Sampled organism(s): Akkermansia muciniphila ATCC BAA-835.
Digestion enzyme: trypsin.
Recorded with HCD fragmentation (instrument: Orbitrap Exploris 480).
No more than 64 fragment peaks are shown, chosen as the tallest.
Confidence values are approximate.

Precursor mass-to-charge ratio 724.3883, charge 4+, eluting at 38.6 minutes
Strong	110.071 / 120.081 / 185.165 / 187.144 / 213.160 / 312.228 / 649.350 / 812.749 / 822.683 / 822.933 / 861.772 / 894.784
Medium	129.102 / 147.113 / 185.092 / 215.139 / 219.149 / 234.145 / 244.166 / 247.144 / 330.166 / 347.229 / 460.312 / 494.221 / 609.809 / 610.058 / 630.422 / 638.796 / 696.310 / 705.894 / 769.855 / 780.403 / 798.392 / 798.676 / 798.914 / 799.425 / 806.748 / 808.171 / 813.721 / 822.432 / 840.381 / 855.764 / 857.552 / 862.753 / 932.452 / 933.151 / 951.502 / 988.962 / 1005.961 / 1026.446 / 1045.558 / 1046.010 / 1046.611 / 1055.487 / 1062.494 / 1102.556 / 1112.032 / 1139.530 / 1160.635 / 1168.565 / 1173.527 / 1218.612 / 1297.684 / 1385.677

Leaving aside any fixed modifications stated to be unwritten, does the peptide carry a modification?
No, there is none to report.

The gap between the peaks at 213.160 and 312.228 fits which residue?
The distance between the peaks is 99.068, which fits the residue mass of valine (V), 99.068.

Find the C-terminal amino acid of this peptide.
K, lysine.

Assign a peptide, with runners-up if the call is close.
VLVFPEGSRTPDGEIHDGMGGIGLILSK
Probability: 90%

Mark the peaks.
- 110.071: H immonium
- 120.081: F immonium
- 129.102: y1-H2O
- 147.113: y1
- 185.165: a2
- 213.160: b2
- 219.149: internal VF-CO
- 234.145: y2
- 247.144: internal VF
- 312.228: b3
- 347.229: y3
- 460.312: y4
- 630.422: y6
- 649.350: y13++
- 705.894: y14++
- 780.403: y23+++
- 798.914: y16++
- 799.425: b15++
- 812.749: y24+++
- 857.552: y9
- 861.772: y25+++
- 894.784: y26+++
- 1160.635: y12
- 1218.612: y24++
- 1297.684: y13